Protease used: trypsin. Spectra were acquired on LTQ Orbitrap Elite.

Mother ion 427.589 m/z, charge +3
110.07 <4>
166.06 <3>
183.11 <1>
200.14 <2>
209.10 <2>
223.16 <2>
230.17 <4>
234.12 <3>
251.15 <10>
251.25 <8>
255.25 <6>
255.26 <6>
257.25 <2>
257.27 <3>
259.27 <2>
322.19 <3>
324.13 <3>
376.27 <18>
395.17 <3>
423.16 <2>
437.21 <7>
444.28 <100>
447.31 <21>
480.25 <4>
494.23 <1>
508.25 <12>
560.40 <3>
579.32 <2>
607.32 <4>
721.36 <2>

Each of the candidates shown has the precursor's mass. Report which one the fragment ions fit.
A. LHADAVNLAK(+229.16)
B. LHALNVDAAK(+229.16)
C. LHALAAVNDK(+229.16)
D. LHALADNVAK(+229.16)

Choice A, LHADAVNLAK(+229.16). For the b and y ions, the match counts are 9 for A, 4 for B, 3 for C and 4 for D.

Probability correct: 99%
Explained peaks:
- y2, 447.31
- y1, 376.27
- b5, 508.25
- b2, 251.15
- b4, 437.21
- a5, 480.25
- immonium H, 110.07
- intact tag, 230.17
- b6, 607.32
- int(HADA), 395.17
- b3, 322.19
- int(HAD), 324.13
- y3, 560.40
- a2, 223.16
- b7, 721.36
- a6, 579.32